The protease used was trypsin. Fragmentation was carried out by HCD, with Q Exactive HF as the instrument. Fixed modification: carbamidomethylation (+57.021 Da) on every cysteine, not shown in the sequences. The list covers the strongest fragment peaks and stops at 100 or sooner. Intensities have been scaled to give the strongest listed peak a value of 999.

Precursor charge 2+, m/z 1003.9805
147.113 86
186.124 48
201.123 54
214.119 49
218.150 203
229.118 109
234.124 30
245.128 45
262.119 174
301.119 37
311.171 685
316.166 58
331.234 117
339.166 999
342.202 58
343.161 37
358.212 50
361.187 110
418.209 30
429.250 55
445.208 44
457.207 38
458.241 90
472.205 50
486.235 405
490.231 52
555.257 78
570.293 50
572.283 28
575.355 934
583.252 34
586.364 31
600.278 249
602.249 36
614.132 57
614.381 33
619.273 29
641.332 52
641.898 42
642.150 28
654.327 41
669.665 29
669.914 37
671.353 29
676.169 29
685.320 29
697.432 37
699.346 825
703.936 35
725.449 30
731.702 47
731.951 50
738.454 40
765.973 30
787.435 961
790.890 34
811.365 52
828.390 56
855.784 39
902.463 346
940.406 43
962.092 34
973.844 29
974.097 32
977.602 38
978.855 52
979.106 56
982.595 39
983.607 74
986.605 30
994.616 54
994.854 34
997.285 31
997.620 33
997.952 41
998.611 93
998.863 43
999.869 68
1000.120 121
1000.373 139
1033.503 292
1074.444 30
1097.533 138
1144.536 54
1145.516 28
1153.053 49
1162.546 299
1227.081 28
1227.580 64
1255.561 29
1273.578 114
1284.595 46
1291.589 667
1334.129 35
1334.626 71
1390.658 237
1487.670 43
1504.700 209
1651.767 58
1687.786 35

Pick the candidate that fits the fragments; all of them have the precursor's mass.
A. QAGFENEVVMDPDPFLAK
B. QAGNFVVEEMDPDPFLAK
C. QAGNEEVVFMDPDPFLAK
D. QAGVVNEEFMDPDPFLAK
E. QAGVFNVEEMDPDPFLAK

Answer: E
The number of matched b and y ions is 7 for A, 10 for B, 7 for C, 8 for D and 12 for E.

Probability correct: 99%
Assigned peaks:
147.113  y1
186.124  internal-NV-28
201.123  y2-17
214.119  internal-NV
218.150  y2
229.118  internal-VE
234.124  internal-FN-28
245.128  internal-PF
262.119  internal-FN
331.234  y3
339.166  b4-17
343.161  internal-NVE
358.212  internal-PFL
361.187  internal-VFN
418.209  internal-GVFN
429.250  internal-PFLA
457.207  internal-PDPF
472.205  internal-NVEE
486.235  b5-17
490.231  internal-FNVE
570.293  internal-PDPFL
575.355  y5
600.278  b6-17
641.332  internal-PDPFLA
699.346  b7-17
787.435  y7
828.390  b8-17
902.463  y8
1033.503  y9
1144.536  y10-18
1145.516  y10-17
1162.546  y10
1273.578  y11-18
1291.589  y11
1390.658  y12
1487.670  y13-17
1504.700  y13
1651.767  y14